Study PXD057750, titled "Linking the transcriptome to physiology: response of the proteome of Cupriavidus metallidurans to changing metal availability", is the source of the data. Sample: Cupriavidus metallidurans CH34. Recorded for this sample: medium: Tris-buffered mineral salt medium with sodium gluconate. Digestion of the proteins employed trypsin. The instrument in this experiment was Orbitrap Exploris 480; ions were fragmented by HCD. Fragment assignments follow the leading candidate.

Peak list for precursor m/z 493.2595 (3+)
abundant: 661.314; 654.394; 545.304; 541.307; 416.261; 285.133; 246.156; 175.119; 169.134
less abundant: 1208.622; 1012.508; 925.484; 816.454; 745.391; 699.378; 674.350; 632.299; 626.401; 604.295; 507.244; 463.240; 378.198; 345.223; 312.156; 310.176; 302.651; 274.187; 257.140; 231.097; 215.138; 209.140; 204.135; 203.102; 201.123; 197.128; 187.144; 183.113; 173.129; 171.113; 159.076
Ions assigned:
  541.307 b5
  654.394 b6
  661.314 y7
  604.295 y6
  378.198 y4
  626.401 a6
  302.651 y6(2+)
  204.135 y2
  507.244 y5
Hits:
- GRVVEIYGPESSGK: 99%
Molecular formula: C64H104N18O22 | Theoretical neutral mass: 1476.7573 Da | Precursor error: -0.4 ppm | Intensity explained: 29% | Backbone bonds with an ion: 7 of 13 | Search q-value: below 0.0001 | Protein: Protein RecA (recA, Q1LR74) | Position in protein: 68-81 | Species: Cupriavidus metallidurans | Neutral mass: 1476.757 Da | Order not shown by the fragments: G1-E5, G13-K14